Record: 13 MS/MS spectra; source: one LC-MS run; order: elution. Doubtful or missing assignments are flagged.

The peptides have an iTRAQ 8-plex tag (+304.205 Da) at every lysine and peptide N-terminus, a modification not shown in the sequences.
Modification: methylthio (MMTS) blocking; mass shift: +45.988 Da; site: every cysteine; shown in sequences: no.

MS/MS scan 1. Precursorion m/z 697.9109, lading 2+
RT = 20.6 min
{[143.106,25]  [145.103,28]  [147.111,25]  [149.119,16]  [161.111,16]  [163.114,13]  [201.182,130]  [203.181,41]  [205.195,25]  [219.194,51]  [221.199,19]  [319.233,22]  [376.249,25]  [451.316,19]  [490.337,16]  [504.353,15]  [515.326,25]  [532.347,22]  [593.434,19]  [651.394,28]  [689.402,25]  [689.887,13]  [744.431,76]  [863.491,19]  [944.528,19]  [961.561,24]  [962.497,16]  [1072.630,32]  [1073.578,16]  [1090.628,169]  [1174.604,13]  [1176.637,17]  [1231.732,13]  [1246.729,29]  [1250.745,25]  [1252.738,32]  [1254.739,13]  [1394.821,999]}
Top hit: ARPDAEK [90%]
Fragment assignments: 376.249 b1; 451.316 y1; 504.353 a2; 515.326 b2-NH3; 532.347 b2; 651.394 y3; 689.402 precursor-NH3²⁺; 744.431 b4; 863.491 y5; 944.528 b6; 1394.821 precursor

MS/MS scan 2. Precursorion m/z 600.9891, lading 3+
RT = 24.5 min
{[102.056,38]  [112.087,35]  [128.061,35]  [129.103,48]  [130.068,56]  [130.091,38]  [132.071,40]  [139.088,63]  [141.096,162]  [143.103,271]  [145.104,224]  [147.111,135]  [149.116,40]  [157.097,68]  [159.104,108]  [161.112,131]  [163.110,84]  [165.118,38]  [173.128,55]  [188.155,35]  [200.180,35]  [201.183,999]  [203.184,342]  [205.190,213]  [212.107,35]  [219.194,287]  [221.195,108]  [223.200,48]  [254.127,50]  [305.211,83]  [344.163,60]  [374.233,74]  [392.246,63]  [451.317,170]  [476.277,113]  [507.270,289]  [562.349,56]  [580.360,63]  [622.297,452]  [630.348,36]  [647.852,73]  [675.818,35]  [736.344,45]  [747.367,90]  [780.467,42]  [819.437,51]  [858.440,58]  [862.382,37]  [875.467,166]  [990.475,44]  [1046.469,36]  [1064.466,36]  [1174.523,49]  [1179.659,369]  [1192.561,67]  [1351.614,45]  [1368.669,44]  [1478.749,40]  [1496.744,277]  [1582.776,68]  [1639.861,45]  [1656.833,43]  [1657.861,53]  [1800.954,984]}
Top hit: SDDNRESLEK [99%]
Fragment assignments: 102.056 immonium E; 112.087 immonium R-NH3; 305.211 tag ion; 392.246 b1; 451.317 y1; 507.270 b2; 562.349 y2-H2O; 580.360 y2; 622.297 b3; 647.852 y8²⁺; 675.818 b9²⁺; 736.344 b4; 780.467 y4; 1179.659 y7; 1800.954 precursor

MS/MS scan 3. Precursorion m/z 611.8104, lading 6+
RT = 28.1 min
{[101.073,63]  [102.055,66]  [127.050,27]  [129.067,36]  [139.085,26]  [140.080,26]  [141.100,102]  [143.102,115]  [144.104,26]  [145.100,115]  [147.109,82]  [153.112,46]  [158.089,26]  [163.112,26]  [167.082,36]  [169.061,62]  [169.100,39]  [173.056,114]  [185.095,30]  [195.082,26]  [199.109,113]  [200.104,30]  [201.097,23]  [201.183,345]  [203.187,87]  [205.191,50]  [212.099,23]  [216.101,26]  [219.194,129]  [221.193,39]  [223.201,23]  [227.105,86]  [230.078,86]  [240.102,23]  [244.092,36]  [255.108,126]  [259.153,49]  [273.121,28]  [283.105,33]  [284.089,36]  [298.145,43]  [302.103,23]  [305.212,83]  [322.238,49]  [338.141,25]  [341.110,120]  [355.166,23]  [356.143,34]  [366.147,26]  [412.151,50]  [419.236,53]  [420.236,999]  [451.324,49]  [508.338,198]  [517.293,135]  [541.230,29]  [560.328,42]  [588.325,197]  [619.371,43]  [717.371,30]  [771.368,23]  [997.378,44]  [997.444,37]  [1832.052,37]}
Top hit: DPAEGDGAQPEETPRDGDKPEETQGK [60%]
Fragment assignments: 102.055 immonium E; 230.078 int(GDG); 244.092 int(DGA); 305.212 tag ion; 356.143 int(PEE); 420.236 b1; 451.324 y1; 508.338 y2; 517.293 b2; 560.328 a3; 588.325 b3; 619.371 y3-NH3; 717.371 b4

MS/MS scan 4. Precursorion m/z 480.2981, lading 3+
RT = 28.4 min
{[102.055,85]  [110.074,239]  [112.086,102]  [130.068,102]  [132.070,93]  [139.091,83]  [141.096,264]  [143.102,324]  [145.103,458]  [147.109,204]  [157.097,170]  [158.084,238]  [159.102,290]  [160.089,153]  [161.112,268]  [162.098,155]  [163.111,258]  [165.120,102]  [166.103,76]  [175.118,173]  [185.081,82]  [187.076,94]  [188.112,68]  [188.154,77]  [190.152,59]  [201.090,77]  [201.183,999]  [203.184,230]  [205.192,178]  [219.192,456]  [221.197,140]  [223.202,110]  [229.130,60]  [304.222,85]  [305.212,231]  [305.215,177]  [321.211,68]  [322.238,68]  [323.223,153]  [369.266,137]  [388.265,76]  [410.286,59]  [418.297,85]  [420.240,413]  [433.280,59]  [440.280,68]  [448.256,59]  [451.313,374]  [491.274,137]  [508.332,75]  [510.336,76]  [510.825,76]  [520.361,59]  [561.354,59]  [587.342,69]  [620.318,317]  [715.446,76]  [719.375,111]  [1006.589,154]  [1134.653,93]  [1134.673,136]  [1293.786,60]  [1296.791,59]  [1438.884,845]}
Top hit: DAEVLRK [90%]
Fragment assignments: 102.055 immonium E; 112.086 immonium R-NH3; 305.212 tag ion; 410.286 y4²⁺; 420.240 b1; 451.313 y1; 491.274 b2; 510.336 y6²⁺; 620.318 b3; 719.375 b4; 1438.884 precursor

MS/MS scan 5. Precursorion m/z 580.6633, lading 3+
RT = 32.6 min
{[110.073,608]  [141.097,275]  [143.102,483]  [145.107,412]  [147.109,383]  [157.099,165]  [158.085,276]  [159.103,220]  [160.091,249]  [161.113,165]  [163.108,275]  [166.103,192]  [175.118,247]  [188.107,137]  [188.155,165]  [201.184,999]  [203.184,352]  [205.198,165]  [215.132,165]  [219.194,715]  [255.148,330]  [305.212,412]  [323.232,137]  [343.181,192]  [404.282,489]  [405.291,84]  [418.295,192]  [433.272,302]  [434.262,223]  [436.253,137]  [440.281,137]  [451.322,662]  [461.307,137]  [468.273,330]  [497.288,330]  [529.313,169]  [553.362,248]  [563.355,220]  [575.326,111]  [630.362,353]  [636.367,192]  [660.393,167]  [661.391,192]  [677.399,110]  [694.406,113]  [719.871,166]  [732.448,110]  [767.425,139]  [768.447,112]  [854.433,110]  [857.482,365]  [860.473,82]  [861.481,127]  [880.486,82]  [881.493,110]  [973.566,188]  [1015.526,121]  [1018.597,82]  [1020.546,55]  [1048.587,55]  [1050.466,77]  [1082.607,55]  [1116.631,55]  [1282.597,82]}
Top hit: VQQAELHTGSLPR [80%]
Fragment assignments: 110.073 immonium H; 175.118 y1; 255.148 y2-NH3; 305.212 tag ion; 404.282 b1; 529.313 y5; 630.362 y6; 660.393 b3; 767.425 y7; 860.473 b5; 880.486 y8; 973.566 b6

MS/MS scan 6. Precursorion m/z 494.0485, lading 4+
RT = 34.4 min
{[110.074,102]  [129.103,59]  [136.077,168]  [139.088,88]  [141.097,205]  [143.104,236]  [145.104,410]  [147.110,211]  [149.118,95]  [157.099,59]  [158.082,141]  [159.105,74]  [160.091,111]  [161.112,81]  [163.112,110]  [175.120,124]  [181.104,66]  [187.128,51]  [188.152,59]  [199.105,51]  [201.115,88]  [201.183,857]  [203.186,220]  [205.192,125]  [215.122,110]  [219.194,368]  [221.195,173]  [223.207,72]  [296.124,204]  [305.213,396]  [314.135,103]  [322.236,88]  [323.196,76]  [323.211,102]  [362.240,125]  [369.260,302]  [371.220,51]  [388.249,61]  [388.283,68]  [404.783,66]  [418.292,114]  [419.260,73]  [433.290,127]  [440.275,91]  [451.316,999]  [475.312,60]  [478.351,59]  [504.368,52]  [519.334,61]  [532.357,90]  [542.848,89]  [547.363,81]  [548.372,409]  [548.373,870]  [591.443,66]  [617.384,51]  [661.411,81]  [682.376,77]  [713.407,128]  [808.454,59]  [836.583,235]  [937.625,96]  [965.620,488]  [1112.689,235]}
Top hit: KVEFPTDPK [99%]
Fragment assignments: 296.124 int(PTD-H2O); 305.213 tag ion; 314.135 int(PTD); 323.196 y3-H2O²⁺; 369.260 b1²⁺; 451.316 y1; 548.372 y2; 713.407 b7²⁺; 836.583 b2; 937.625 a3; 965.620 b3; 1112.689 b4

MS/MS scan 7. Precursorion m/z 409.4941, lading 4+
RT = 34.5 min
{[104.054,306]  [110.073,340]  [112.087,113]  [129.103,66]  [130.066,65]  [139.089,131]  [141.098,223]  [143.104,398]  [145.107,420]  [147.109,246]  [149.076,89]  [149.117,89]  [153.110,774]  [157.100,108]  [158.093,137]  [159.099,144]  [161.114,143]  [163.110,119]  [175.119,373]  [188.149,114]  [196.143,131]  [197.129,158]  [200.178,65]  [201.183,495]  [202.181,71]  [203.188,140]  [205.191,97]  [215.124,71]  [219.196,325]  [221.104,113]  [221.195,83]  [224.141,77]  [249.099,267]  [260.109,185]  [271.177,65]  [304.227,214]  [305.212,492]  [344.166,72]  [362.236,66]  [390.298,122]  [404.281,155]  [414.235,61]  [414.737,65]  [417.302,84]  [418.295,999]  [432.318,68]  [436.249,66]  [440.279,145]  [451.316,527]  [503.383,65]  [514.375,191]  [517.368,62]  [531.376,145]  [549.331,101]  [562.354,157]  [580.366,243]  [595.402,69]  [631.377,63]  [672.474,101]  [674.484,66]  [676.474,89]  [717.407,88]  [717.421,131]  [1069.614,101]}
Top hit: LMQLQHEK [98%]
Fragment assignments: 104.054 immonium M; 110.073 immonium H; 305.212 tag ion; 390.298 a1; 414.235 y4-H2O²⁺; 414.737 y4-NH3²⁺; 418.295 b1; 451.316 y1; 549.331 b2; 562.354 y2-H2O; 580.366 y2; 717.421 y3; 1069.614 y6-NH3

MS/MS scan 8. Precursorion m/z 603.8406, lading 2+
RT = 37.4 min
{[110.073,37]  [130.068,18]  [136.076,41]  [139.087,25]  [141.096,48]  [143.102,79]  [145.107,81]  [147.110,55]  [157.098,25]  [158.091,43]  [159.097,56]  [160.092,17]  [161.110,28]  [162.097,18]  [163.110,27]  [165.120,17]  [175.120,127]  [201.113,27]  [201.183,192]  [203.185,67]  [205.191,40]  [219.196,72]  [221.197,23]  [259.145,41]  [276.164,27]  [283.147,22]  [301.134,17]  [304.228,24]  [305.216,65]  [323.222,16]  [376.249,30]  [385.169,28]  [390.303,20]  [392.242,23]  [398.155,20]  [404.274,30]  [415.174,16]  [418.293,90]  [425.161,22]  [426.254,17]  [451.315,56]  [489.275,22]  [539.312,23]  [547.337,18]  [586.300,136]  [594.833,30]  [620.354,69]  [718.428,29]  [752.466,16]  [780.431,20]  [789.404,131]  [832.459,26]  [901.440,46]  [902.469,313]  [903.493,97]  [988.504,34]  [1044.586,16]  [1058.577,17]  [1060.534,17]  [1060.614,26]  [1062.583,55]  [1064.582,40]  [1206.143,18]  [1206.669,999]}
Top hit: IWNNVTR [65%]
Fragment assignments: 158.091 y1-NH3; 175.120 y1; 259.145 y2-NH3; 276.164 y2; 390.303 a1; 418.293 b1; 489.275 y4; 586.300 y5-NH3; 594.833 precursor-H2O²⁺; 718.428 b3; 789.404 y6; 832.459 b4

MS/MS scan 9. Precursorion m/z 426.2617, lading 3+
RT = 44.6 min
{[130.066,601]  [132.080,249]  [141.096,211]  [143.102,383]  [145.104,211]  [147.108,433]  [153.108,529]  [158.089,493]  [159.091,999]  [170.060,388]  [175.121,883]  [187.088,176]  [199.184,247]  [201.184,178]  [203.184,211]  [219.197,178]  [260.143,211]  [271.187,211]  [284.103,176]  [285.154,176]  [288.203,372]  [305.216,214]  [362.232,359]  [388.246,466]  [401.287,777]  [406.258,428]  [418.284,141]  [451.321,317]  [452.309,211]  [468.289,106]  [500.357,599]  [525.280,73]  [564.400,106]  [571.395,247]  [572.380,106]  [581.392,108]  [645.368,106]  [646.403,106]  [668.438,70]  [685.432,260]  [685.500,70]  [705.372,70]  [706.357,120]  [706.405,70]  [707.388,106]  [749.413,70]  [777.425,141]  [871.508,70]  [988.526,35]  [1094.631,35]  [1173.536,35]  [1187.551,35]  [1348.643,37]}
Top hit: TWNAVLLR [99%]
Fragment assignments: 159.091 immonium W; 175.121 y1; 285.154 int(NAV); 288.203 y2; 401.287 y3; 406.258 b1; 500.357 y4; 571.395 y5; 685.432 y6; 777.425 b4; 871.508 y7

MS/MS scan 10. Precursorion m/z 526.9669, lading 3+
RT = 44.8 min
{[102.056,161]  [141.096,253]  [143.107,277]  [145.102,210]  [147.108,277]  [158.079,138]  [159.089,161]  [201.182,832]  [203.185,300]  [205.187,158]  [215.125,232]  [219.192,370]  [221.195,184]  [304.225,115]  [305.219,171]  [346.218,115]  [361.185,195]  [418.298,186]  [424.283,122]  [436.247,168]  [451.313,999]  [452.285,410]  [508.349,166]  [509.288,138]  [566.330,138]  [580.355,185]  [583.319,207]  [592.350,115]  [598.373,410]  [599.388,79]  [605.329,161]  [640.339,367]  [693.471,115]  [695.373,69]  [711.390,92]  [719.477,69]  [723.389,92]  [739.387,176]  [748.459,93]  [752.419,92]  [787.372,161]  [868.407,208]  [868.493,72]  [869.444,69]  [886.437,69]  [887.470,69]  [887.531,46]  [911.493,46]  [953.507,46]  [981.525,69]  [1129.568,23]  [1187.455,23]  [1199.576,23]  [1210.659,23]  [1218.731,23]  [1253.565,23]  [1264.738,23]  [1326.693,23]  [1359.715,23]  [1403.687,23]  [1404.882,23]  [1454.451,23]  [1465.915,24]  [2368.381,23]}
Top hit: MFGM[+15.9949]VLEK [99%]
Fragment assignments: 436.247 b1; 451.313 y1; 580.355 y2; 583.319 b2; 640.339 b3; 787.372 b4; 886.437 b5

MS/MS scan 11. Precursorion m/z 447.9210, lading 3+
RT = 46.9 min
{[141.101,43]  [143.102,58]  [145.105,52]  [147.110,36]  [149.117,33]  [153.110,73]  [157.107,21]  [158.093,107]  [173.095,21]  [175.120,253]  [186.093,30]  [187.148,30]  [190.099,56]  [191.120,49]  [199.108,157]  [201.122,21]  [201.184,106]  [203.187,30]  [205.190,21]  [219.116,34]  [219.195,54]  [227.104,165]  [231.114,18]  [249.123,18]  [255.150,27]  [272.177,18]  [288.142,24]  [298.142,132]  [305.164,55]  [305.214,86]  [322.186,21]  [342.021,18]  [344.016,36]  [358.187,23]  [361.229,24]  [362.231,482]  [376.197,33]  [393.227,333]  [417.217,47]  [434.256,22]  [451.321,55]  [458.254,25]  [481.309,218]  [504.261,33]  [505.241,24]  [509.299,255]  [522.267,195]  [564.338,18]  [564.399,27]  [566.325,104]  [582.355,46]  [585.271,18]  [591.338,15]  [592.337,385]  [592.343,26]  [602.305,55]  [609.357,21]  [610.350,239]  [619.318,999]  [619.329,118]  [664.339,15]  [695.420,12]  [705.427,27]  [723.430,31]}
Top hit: GFTIPEAFR [99%]
Fragment assignments: 157.107 y1-H2O; 158.093 y1-NH3; 175.120 y1; 199.108 int(PE-CO); 227.104 int(PE); 231.114 int(FT-H2O); 249.123 int(FT); 305.164 y2-NH3; 305.214 tag ion; 322.186 y2; 358.187 y6-NH3²⁺; 362.231 b1; 376.197 y3-NH3; 393.227 y3; 481.309 a2; 504.261 y4-H2O; 505.241 y4-NH3; 509.299 b2; 522.267 y4; 582.355 a3; 592.337 b3-H2O; 610.350 b3; 619.318 y5; 705.427 b4-H2O; 723.430 b4

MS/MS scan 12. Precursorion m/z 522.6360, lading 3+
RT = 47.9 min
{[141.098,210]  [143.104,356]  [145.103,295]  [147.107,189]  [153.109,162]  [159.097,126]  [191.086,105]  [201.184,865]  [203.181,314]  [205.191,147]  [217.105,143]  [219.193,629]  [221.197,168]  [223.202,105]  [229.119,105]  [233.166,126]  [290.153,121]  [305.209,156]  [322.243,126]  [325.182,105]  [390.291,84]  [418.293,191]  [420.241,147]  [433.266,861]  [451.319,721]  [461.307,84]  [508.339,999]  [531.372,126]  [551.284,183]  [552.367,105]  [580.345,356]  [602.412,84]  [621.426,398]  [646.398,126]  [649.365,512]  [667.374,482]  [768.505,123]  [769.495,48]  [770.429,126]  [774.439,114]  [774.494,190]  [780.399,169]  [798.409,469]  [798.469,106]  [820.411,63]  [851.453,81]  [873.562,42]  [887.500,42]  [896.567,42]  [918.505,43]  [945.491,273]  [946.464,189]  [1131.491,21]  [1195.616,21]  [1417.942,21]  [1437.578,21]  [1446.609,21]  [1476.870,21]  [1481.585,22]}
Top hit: QFSMFLGK [99%]
Fragment assignments: 433.266 b1; 451.319 y1; 508.339 y2; 580.345 b2; 621.426 y3; 649.365 b3-H2O; 667.374 b3; 768.505 y4; 780.399 b4-H2O; 798.409 b4; 945.491 b5

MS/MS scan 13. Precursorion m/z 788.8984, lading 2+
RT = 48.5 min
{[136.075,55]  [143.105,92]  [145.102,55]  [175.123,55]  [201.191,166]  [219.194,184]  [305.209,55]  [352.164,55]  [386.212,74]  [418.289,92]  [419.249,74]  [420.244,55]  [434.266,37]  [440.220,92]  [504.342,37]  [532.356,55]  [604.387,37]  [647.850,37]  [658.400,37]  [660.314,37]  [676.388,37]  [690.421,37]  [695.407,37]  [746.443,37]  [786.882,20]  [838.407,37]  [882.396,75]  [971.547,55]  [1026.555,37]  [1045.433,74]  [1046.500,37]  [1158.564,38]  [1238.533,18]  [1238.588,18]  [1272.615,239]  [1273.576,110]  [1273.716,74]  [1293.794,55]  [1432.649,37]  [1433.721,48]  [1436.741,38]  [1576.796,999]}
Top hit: NIYYLCAPNR [90%]
Fragment assignments: 136.075 immonium Y; 386.212 y3; 419.249 b1; 440.220 y4-NH3; 504.342 a2; 695.407 b3; 882.396 y7; 971.547 b5; 1158.564 y9; 1576.796 precursor

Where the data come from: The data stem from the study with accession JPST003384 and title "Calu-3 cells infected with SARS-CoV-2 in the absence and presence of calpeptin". organism=Homo sapiens. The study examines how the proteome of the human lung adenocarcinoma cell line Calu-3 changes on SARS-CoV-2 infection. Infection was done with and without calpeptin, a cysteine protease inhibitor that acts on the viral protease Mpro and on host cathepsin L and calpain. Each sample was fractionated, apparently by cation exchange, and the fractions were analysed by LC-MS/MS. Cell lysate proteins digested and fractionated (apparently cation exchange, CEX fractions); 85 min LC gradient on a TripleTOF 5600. Sample details: strain: Calu-3; material: cells. The peptides result from digestion with trypsin. The instrument was TripleTOF 5600.